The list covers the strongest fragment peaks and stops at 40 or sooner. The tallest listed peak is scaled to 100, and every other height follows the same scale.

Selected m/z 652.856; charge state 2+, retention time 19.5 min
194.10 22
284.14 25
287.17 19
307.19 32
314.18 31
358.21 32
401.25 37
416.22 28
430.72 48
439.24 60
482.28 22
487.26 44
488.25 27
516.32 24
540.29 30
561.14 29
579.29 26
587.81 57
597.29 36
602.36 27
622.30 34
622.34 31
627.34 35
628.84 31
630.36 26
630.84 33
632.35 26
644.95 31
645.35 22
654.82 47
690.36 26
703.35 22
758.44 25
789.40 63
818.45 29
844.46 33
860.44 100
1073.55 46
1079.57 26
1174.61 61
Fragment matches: 860.44 [y8-17], 789.40 [y7-17], 1174.61 [y12-17], 439.24 [y8^2+], 587.81 [y12-17^2+], 430.72 [y8-17^2+], 1073.55 [b11], 487.26 [y5], 818.45 [b8], 416.22 [y4]
Putative peptide: ITGGVAYRAPSGR
Match probability: 90%
Runners-up: none
Modified residues: none
Theoretical neutral mass: 1303.6997 Da
Cleavages seen: 4 of 12
Taxon: Caulobacter vibrioides
Residues the ladder does not order: I1-V5, A6-R8, P10-S11, G12-R13

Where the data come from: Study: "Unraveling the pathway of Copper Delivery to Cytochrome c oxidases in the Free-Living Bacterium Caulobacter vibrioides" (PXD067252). The origin of the sample is Caulobacter vibrioides NA1000. Experimental condition: strain: NA1000; material: whole cells. Proteolytic enzyme: trypsin. The experiment used timsTOF Pro as its mass spectrometer.